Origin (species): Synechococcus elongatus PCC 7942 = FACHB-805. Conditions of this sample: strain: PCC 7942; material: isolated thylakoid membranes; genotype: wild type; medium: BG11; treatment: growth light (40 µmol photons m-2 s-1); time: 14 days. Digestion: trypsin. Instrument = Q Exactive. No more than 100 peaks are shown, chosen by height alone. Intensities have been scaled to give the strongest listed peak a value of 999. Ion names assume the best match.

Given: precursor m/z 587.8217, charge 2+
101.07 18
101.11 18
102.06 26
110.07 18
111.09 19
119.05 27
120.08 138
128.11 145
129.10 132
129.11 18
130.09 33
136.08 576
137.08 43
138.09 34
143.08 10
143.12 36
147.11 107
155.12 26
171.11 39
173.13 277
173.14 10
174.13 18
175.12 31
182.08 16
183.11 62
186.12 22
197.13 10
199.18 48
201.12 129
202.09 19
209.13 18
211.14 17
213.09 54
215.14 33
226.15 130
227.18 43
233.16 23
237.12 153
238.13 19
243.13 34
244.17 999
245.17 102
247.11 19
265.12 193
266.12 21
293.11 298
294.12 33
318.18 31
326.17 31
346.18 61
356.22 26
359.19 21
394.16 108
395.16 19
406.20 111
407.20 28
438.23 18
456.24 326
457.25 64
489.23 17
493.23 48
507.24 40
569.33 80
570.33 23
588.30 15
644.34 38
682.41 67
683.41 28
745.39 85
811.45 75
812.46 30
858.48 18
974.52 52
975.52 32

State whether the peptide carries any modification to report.
Negative.

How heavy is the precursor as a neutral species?
Evaluating 2 × (m/z − 1.00728) gives 1173.629 Da.

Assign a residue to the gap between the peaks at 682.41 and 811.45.
Between the peaks lies a gap of 129.04, matching glutamate (E), for which the residue mass is 129.04.

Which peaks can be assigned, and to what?
147.11 is y1 +K | 244.17 is y2 +P | 359.19 is y3 +D | 456.24 is y4 +P | 569.33 is y5 +I | 682.41 is y6 +I | 811.45 is y7 +E | 974.52 is y8 +Y | 201.12 is b2 +VT | 493.23 is b4 +YE | 129.10 is y1-H2O | 130.09 is y1-NH3 | 226.15 is y2-H2O | 438.23 is y4-H2O | 183.11 is b2-H2O | 346.18 is b3-H2O | 173.13 is a2 | 199.18 is internal II-CO | 211.14 is internal IP | 213.09 is internal PD | 215.14 is internal EI-CO | 227.18 is internal II | 237.12 is internal TY-CO | 243.13 is internal EI | 247.11 is internal TY-H2O | 265.12 is internal TY | 293.11 is internal YE | 326.17 is internal IPD | 356.22 is internal EII | 394.16 is internal TYE | 406.20 is internal YEI | 507.24 is internal TYEI | 101.11 is immonium K | 102.06 is immonium E | 136.08 is immonium Y | 137.08 is immonium Y 13C | 174.13 is a2 13C | 238.13 is internal TY-CO 13C | 245.17 is y2 13C | 266.12 is internal TY 13C | 294.12 is internal YE 13C | 395.16 is internal TYE 13C | 407.20 is internal YEI 13C | 457.25 is y4 13C | 570.33 is y5 13C | 683.41 is y6 13C | 812.46 is y7 13C | 975.52 is y8 13C

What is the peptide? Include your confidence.
VTYEIIPDPK - 99%

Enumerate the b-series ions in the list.
b2 and b4.